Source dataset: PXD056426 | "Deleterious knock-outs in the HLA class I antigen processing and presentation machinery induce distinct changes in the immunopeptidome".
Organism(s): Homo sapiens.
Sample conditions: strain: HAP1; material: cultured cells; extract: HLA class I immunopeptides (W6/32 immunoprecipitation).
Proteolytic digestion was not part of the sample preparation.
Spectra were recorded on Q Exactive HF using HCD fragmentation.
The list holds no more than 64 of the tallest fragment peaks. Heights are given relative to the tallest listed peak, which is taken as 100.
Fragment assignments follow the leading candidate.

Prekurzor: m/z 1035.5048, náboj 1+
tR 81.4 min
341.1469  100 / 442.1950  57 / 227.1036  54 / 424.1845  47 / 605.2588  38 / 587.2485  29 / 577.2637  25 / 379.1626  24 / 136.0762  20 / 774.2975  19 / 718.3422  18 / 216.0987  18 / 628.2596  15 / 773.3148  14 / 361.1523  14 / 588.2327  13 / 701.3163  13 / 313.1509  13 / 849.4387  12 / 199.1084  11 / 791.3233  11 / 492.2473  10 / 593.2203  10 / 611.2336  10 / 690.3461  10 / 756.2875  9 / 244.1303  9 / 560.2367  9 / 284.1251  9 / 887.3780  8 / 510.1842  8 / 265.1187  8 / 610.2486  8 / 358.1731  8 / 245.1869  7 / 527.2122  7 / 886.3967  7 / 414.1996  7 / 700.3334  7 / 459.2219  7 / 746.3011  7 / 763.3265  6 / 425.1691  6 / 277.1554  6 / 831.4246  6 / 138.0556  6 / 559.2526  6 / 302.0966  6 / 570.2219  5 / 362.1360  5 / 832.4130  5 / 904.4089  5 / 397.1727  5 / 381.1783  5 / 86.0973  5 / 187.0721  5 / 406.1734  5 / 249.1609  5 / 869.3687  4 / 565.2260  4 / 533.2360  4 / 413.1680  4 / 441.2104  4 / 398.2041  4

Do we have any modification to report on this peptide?
No, none.

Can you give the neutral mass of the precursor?
A neutral mass of 1034.498 Da follows from (m/z − 1.00728) × 1.

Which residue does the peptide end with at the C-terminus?
It is leucine or isoleucine (L/I).

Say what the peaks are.
imm L/I	86.10
imm Y	136.08
b2+	187.07
y2+	245.19
b3+	284.13
internal PEN	341.15
internal NTY-H2O	361.15
internal NTY	379.16
b4+	413.17
internal PENT	442.20
internal NTYI	492.25
b5-NH3+	510.18
b5+	527.21
internal PENTY	605.26
b6-H2O+	610.25
b6-NH3+	611.23
b6+	628.26
internal PENTYI	718.34
a7+	763.33
b7-H2O+	773.31
b7-NH3+	774.30
b7+	791.32
y7-H2O+	831.42
y7-NH3+	832.41
y7+	849.44
b8-H2O+	886.40
b8-NH3+	887.38
b8+	904.41

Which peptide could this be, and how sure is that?
1. GEPENTYIL - 0.99